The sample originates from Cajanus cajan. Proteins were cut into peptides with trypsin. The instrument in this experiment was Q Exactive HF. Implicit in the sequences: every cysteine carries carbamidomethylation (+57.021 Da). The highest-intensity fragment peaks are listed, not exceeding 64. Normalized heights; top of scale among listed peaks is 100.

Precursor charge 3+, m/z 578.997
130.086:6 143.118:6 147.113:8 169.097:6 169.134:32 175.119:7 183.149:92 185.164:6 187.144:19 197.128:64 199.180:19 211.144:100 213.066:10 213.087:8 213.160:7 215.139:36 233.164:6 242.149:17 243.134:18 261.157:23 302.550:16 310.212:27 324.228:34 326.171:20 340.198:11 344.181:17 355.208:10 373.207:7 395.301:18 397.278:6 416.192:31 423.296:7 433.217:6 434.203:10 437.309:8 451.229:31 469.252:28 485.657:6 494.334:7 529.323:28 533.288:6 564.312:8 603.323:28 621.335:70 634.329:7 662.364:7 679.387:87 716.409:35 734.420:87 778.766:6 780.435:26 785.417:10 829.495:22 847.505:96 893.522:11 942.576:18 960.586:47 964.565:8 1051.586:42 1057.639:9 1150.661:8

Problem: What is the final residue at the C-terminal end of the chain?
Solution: It is lysine (K).

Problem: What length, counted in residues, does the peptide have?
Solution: It has 17 residues.

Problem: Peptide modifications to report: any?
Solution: None to report.

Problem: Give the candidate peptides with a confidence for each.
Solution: {"GALETLVSALTPINHAK": "99%"}

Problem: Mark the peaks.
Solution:
y6	679.39
y10	1051.59
y4	469.25
y7	780.44
b3	242.15
y6(2+)	340.20
y8	893.52
y3	355.21
y1	147.11
y9	964.57
y11	1150.66
y6-NH3	662.36
y1-NH3	130.09

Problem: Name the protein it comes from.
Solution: Golgin candidate 6 (KK1_034529, A0A151RN78), residues 90 to 106.

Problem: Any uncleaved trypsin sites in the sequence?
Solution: The peptide contains none.

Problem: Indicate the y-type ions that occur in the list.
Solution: y1, y3, y4, y6, y7, y8, y9, y10 and y11.